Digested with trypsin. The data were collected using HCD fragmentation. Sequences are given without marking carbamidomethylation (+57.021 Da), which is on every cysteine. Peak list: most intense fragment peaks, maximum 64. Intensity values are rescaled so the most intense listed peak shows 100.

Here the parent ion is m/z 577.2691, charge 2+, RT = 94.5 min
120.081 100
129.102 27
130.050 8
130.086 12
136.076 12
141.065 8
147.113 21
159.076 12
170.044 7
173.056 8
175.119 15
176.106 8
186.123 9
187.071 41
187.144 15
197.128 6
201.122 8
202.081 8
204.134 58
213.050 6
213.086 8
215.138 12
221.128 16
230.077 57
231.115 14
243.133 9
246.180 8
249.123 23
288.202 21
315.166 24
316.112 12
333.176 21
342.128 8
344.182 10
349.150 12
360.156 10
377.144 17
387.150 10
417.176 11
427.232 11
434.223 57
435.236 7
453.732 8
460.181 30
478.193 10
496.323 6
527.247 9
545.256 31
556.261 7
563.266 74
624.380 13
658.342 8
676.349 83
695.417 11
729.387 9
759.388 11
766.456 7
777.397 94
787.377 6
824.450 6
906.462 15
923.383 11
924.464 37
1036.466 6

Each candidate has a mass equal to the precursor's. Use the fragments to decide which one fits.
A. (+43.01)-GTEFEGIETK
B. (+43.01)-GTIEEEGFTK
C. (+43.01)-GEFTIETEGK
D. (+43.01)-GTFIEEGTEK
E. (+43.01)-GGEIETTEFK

Option C: (+43.01)-GEFTIETEGK.

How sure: 99%
Annotated peaks:
ion	m/z
Imm-F	120.081
y1-18	129.102
y1-17	130.086
y1	147.113
int. EG-28	159.076
y2-18	186.123
int. EG	187.071
int. TI-28	187.144
int. TI-18	197.128
a2	202.081
y2	204.134
int. TI	215.138
int. FT-28	221.128
b2	230.077
int. IE	243.133
int. FT	249.123
y3-18	315.166
y3	333.176
int. TIE	344.182
a3	349.150
b3	377.144
y4	434.223
y8-18^2	453.732
b4-18	460.181
b4	478.193
y5-18	545.256
y5	563.266
y6-18	658.342
y6	676.349
y7-18	759.388
y7	777.397
y8-18	906.462
y8	924.464